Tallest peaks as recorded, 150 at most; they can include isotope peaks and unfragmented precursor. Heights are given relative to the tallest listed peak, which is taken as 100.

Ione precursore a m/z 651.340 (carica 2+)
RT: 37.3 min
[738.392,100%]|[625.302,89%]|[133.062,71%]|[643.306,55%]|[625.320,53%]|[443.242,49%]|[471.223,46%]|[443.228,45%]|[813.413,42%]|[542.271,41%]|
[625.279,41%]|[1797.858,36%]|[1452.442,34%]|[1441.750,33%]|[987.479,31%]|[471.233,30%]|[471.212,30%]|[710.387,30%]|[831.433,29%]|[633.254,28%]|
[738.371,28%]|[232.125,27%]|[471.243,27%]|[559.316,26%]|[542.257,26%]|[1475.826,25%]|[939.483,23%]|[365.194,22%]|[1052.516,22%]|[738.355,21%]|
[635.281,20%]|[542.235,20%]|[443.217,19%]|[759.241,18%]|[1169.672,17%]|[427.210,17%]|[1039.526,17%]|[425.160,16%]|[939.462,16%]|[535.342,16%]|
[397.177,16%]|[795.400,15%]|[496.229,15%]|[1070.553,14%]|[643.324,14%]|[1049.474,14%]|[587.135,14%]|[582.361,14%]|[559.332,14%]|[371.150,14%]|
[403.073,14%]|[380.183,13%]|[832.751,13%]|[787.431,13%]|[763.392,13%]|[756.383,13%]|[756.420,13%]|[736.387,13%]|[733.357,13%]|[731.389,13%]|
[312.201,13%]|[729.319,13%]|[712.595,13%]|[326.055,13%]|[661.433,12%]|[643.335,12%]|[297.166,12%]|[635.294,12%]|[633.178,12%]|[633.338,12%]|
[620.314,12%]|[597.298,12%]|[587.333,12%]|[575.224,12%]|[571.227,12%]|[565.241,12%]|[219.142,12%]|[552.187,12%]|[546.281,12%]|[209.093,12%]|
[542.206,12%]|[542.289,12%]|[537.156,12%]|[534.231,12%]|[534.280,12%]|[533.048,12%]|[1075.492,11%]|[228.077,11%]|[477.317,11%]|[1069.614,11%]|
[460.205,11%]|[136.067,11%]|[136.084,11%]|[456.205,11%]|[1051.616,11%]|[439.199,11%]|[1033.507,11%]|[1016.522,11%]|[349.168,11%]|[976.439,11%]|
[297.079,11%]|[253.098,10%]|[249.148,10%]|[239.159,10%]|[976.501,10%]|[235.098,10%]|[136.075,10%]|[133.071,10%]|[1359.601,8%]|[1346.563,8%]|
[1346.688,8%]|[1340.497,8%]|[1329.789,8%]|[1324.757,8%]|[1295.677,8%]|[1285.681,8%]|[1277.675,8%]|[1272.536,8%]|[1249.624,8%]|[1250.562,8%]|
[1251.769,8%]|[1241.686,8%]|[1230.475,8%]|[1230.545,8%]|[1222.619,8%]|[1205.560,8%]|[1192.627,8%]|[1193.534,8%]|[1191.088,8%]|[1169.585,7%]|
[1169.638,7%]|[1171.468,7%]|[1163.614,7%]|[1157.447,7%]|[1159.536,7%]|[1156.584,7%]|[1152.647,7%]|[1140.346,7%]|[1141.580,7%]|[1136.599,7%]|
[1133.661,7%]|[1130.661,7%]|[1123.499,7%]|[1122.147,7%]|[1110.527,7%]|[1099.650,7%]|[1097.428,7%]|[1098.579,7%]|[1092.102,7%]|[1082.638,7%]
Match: [-17.0265]-QPVYATIGSGIVN, very high, 99%
Formula: C59H92N14O19
Share of listed intensity explained: 25%
Bond coverage: 8 of 12
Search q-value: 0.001
Species: Homo sapiens
Stretches of unproven order: Q1-P2, V3-Y4, S9-I11
Annotation: 133.062 [y1 +N]; 232.125 [y2 +V]; 546.281 [y6]; 209.093 [b2 +[-17.0265]-QP]; 471.223 [b4 +VY]; 542.257 [b5 +A]; 643.306 [b6 +T]; 756.383 [b7 +I]; 813.413 [b8 +G]; 1070.553 [b11 +SGI]; 1169.638 [b12 +V]; 976.501 [y10-H2O]; 625.302 [b6-H2O]; 738.392 [b7-H2O]; 795.400 [b8-H2O]; 939.462 [b10-H2O]; 443.228 [a4]; 136.075 [imm. Y]

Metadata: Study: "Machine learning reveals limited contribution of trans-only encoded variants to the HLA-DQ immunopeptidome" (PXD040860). organism=Homo sapiens. Recorded for this sample: run type: fraction series; strain: IHW09043; material: HLA-homozygous B lymphoblastoid cells; medium: RPMI with 15% fetal bovine serum and sodium pyruvate; extract: HLA-DQ-bound peptides (SPVL3 antibody affinity eluate); fraction: RP-HPLC fraction 21. The peptides under study were measured in the absence of a protease digestion step. Instrument: TripleTOF 5600.